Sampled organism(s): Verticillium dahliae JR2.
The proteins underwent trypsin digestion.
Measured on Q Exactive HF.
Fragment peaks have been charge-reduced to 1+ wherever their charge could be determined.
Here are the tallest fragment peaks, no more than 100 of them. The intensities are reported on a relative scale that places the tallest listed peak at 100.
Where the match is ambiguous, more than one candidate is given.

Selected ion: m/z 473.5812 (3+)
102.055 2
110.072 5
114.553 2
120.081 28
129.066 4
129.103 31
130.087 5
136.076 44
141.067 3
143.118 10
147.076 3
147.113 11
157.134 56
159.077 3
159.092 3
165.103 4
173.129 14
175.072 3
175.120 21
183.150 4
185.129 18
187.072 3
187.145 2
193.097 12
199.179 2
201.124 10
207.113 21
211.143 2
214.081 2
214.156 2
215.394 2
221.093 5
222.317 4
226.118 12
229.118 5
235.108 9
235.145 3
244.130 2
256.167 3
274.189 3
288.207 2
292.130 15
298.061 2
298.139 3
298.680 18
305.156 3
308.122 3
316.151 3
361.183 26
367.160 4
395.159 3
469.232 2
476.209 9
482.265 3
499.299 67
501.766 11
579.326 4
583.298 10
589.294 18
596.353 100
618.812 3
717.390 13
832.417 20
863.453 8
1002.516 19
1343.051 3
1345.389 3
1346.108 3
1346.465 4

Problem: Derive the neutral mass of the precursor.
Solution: It is 1417.722 Da, since (m/z − 1.00728) × 3 gives that value.

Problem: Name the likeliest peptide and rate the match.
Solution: SSGYVESLPPQVR (firm)

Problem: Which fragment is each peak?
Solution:
ion	m/z
imm. E	102.055
imm. Y	136.076
a2	147.076
b2	175.072
y1	175.120
b3-H2O	214.081
y2	274.189
int. VES-H2O	298.139
y5^2	298.680
int. SGY	308.122
int. VES	316.151
a4	367.160
b4	395.159
b5-H2O	476.209
y4	499.299
y5-NH3	579.326
y5	596.353

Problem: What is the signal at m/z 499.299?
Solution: The peak at m/z 499.299 belongs to y4, i.e. the last 4 residues (PQVR), charge 1+.

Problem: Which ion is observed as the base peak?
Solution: m/z 596.353, ion y5, the last 5 residues (PPQVR), charge 1+.

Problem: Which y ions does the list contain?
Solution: y1, y2, y4 and y5.

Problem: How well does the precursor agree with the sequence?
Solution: Compared with the calculated m/z (473.5807), the error amounts to +1.1 ppm.